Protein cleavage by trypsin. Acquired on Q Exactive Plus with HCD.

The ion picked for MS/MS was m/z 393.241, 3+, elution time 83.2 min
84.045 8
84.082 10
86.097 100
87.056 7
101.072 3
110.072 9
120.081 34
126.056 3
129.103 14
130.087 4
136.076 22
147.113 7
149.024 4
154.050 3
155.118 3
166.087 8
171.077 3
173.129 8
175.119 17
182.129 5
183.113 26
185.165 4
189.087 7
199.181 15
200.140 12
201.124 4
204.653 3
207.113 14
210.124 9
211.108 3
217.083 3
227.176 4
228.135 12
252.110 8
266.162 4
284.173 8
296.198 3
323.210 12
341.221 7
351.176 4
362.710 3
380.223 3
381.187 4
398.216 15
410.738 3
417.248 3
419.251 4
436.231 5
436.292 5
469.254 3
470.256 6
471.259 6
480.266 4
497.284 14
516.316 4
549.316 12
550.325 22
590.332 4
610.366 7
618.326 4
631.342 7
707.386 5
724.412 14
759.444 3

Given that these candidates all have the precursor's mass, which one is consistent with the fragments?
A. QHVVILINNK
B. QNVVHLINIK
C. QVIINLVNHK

C, sequence QVIINLVNHK. Per candidate, the matched b and y ions number 1 for A, 1 for B and 10 for C.

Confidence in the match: 99%
Interpreted peaks:
* 84.045 = imm. Q-NH3
* 84.082 = imm. K-NH3
* 86.097 = imm. L/I
* 87.056 = imm. N
* 101.072 = a1
* 110.072 = imm. H
* 129.103 = y1-H2O
* 130.087 = y1-NH3
* 147.113 = y1
* 199.181 = int II-CO
* 200.140 = a2
* 210.124 = b2-H2O
* 211.108 = b2-NH3
* 227.176 = int II
* 228.135 = b2
* 252.110 = int NH
* 266.162 = y2-H2O
* 284.173 = y2
* 323.210 = b3-H2O
* 341.221 = b3
* 351.176 = int VNH
* 362.710 = y6^2
* 381.187 = y3-NH3
* 398.216 = y3
* 410.738 = y7-NH3^2
* 419.251 = y7^2
* 436.292 = b4-H2O
* 497.284 = y4
* 610.366 = y5
* 707.386 = y6-NH3
* 724.412 = y6